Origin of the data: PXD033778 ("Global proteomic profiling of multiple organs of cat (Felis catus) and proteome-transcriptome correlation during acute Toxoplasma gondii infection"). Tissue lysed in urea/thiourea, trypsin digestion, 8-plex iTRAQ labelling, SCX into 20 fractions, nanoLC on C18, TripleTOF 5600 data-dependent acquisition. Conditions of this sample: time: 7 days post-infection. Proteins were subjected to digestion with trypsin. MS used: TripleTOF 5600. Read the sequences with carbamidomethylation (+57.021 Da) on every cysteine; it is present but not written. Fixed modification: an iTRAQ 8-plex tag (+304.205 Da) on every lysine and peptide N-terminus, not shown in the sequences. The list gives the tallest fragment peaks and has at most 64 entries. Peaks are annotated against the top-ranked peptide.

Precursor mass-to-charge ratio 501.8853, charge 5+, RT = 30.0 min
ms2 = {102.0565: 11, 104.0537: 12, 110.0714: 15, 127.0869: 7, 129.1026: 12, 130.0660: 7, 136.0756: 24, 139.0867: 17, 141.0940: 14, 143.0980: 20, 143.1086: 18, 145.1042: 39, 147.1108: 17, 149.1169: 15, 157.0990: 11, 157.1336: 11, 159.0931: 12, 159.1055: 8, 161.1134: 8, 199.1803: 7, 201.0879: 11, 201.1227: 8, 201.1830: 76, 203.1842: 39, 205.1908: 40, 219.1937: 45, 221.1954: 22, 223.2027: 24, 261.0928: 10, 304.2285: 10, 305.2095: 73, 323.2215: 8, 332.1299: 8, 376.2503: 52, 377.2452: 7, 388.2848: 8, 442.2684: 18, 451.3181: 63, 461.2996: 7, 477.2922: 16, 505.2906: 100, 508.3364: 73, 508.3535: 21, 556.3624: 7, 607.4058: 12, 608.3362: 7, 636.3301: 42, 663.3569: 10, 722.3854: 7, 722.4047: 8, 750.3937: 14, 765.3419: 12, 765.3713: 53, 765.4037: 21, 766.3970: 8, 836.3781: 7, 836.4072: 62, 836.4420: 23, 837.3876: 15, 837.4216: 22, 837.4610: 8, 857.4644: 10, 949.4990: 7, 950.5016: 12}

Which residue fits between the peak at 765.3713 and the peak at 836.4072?
The spacing comes out at 71.0359. That corresponds to alanine (A), residue mass 71.0371.

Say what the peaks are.
y1 451.3181; y2 508.3364; y3 607.4058; y5 837.4610; y8++ 722.4047; b1 376.2503; b2 505.2906; b3 636.3301; b4 765.3713; b5 836.4072; b6 949.4990; a2 477.2922; a3 608.3362; int KDD 663.3569; int SKDD 750.3937; M immonium 104.0537; cleaved tag 305.2095

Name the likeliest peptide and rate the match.
AEMEALLSSKDDVGK
Chance of being right: 0.99